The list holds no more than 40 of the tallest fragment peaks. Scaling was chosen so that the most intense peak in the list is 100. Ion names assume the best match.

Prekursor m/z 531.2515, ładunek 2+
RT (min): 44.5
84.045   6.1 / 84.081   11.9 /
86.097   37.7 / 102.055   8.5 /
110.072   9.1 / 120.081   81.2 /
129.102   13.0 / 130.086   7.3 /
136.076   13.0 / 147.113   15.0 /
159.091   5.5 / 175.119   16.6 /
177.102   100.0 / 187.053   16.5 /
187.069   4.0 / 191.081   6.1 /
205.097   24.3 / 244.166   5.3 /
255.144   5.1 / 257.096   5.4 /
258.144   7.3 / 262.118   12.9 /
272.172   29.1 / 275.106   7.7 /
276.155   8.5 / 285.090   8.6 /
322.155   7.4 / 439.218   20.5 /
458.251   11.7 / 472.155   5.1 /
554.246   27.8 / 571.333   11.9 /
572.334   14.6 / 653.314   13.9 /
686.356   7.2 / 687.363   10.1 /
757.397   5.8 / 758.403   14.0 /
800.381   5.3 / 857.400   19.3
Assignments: 147.113 y1 +K, 276.155 y2 +E, 439.218 y3 +Y, 554.246 y4 +N(deam), 653.314 y5 +V, 800.381 y6 +F, 857.400 y7 +G, 205.097 b2 +GF, 262.118 b3 +G, 129.102 y1-H2O, 130.086 y1-NH3, 258.144 y2-H2O, 177.102 a2, 84.045 imm E-H2O, 84.081 imm K-NH3, 102.055 imm E, 120.081 imm F, 136.076 imm Y
Best match: GFGFVN(deam)YEK - secure, 99%
Modifications: deamidation on N6; Molecular formula: C51H68N10O15; Matched intensity: 62%; Bonds covered: 7 of 8; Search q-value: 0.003; Protein: Polyadenylate-binding protein, cytoplasmic and nuclear (PAB1, P04147); Organism: Saccharomyces cerevisiae; Observed mass: 1060.488 Da

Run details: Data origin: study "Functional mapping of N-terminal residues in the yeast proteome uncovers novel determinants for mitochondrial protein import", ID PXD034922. This sample is of Saccharomyces cerevisiae origin. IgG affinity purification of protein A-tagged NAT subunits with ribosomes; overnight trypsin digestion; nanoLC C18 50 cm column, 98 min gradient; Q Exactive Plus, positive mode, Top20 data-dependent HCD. Sample conditions: strain: BY4741; material: cells; genotype: ARD1-protein A tagged; treatment: bait Ard1p (NatA); extract: IgG affinity purification of translating ribosomes (sel-TRAP). Proteins were cut into peptides with trypsin. How were the ions fragmented? By HCD.